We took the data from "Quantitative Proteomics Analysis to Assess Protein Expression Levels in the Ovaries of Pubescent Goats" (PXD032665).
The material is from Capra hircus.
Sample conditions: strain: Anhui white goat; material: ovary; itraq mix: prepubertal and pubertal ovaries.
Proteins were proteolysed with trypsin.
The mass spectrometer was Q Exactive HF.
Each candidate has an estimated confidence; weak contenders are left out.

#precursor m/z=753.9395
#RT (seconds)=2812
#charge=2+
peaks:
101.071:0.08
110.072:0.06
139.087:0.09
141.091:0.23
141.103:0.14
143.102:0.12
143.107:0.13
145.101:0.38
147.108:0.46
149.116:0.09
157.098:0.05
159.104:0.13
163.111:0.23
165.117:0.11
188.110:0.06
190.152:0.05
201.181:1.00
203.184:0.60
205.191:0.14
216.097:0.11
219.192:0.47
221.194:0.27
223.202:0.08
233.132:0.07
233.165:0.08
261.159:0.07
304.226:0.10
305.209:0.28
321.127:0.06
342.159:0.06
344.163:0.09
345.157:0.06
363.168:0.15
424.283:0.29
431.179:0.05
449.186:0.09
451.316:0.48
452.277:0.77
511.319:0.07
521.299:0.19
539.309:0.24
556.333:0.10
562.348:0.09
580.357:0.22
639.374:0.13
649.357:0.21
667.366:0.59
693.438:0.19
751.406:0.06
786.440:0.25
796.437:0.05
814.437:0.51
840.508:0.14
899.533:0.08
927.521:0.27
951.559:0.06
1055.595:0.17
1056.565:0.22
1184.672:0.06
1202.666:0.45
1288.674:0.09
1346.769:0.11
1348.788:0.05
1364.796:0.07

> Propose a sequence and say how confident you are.
[iTRAQ8plex]-FSQFLEK[iTRAQ8plex] [very strong, 99%]

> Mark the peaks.
  451.316 y1
  580.357 y2
  693.438 y3
  840.508 y4
  1055.595 y6
  452.277 b1
  539.309 b2
  667.366 b3
  814.437 b4
  927.521 b5
  1056.565 b6
  562.348 y2-H2O
  521.299 b2-H2O
  649.357 b3-H2O
  424.283 a1
  511.319 a2
  639.374 a3
  786.440 a4
  101.071 imm Q
  305.209 whole tag

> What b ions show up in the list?
b1, b2, b3, b4, b5 and b6.